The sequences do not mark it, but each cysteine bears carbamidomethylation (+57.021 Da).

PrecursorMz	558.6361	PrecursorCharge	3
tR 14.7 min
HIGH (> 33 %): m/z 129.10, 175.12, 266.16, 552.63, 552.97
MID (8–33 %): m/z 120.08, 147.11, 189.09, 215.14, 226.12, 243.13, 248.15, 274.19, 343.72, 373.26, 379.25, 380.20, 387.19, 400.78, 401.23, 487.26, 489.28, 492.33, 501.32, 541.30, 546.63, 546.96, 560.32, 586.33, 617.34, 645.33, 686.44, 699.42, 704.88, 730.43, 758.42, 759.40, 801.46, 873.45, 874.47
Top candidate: HKIIELDDKGQVVR, carrying an aluminium ion in place of three protons (+23.958 Da) at an undetermined site
How sure: 0.90
Could also be: none found
Neutral mass: 1672.886 Da
Peak assignments:
- y1, 175.12
- precursor-NH3(3+), 552.97
- b2, 266.16
- precursor-H2O(3+), 552.63
- y3, 373.26
- y2, 274.19
- b6, 758.42
- y4, 501.32
- b3, 379.25
- a6, 730.43
- b7, 873.45
- b5, 645.33
- b4, 492.33
- y6, 686.44
- y6(2+), 343.72
- a5, 617.34
- y7, 801.46
- y7(2+), 401.23
- y12(2+), 704.88
- b2-H2O, 248.15

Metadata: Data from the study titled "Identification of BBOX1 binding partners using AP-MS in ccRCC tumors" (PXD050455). The sample was prepared from Homo sapiens. Conditions of this sample: material: cell-derived xenograft tumor; extract: HA-agarose immunoprecipitate, tryptic digest. Peptides were generated by digestion with trypsin. The spectra come from Q Exactive HF, and fragmentation was by HCD.